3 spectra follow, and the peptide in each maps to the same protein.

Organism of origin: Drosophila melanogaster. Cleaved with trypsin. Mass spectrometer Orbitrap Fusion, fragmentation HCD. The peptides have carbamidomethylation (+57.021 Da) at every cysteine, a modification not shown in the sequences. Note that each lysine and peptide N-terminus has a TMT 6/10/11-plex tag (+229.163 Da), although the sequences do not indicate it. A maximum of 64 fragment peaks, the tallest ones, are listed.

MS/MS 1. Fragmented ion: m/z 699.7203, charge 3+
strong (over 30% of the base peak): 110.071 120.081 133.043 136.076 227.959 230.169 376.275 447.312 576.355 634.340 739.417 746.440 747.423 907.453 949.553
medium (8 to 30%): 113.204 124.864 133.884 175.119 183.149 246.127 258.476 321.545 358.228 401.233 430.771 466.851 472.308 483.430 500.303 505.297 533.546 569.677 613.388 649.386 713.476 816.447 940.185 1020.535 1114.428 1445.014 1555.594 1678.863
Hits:
#1 QFELCLQPIYEAK | 0.99
Assignments: 376.275 y1; 230.169 intact tag; 136.076 imm(Y); 120.081 imm(F); 949.553 y6; 747.423 b4; 634.340 b3; 907.453 b5; 133.043 imm(C(cam)); 447.312 y2; 739.417 y4; 576.355 y3; 505.297 b2; 1020.535 b6; 358.228 b1

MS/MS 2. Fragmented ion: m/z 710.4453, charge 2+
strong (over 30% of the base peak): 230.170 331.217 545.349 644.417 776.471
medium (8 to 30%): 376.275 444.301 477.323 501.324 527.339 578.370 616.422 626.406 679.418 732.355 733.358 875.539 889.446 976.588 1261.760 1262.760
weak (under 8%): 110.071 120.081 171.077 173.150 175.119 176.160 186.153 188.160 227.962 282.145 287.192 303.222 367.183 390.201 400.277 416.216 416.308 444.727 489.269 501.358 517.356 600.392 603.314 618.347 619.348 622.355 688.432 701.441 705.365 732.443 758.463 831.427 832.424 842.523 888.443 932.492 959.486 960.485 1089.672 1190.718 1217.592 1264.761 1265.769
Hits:
#1 TLTVPTTTK | 0.99
Assignments: 776.471 y5; 545.349 b3; 230.170 intact tag; 644.417 b4; 331.217 b1; 444.301 b2; 376.275 y1; 527.339 b3-H2O; 578.370 y3; 616.422 a4; 875.539 y6; 626.406 b4-H2O; 477.323 y2; 976.588 y7; 679.418 y4; 1089.672 y8; 303.222 a1; 416.308 a2; 758.463 y5-H2O; 517.356 a3; 701.441 prec-H2O++; 842.523 b6

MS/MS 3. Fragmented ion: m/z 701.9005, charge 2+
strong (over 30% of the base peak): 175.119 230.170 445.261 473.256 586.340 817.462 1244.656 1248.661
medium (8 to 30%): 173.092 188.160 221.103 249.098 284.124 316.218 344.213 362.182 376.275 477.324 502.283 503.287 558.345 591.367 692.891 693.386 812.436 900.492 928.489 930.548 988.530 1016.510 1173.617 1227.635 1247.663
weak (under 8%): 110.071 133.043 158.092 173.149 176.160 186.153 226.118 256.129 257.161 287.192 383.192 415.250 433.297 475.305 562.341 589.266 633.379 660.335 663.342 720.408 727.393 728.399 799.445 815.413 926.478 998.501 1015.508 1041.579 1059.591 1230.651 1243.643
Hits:
#1 NELPENTK | 0.99
Assignments: 473.256 b2; 230.170 intact tag; 817.462 y5; 586.340 b3; 445.261 a2; 344.213 b1; 376.275 y1; 591.367 y3; 558.345 a3; 693.386 prec-NH3++; 477.324 y2; 930.548 y6; 692.891 prec-H2O++; 316.218 a1; 812.436 b5; 720.408 y4; 1041.579 y7-H2O; 926.478 b6; 1059.591 y7; 799.445 y5-H2O

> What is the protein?
Rough deal protein (rod, O96695).